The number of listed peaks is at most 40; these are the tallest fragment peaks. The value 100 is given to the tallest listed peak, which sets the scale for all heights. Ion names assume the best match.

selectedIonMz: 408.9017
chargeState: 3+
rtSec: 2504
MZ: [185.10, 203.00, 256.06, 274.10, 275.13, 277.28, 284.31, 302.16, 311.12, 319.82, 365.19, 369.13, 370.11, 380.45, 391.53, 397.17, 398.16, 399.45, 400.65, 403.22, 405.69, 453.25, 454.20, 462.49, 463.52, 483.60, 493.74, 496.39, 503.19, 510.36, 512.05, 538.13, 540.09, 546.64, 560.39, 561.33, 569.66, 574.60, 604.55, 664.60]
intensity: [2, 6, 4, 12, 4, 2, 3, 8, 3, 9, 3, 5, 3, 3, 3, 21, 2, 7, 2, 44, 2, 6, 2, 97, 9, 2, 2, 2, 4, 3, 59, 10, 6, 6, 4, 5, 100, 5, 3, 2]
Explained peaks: 510.36 y4, 319.82 y5^2+ +K, 462.49 y8^2+ +LGD, 512.05 y9^2+ +V, 569.66 y10^2+ +N(+0.98), 203.00 b2 +SN(+0.98), 302.16 b3 +V, 274.10 a3, 397.17 y3 or b4-H2O, 403.22 precursor-H2O^3+
Possible sequences:
- SN(+0.98)VLGDKLHIK (99%)
Molecular formula: C54H93N15O17
Theoretical neutral mass: 1223.6874 Da
Explained intensity: 75%
Backbone bonds with an ion: 5 of 10
Protein match: Myeloid leukemia factor 1 (MLF1, P58340)
Protein positions: 249-259
Measured neutral mass: 1223.683 Da
Order taken from the database: L4-D6, L8-K11

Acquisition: The biological source of the sample is Homo sapiens. Protein digestion was performed with trypsin. MS2 spectra: CID, acquired on LTQ Orbitrap Velos. Fragment m/z values are accurate only to about 0.5.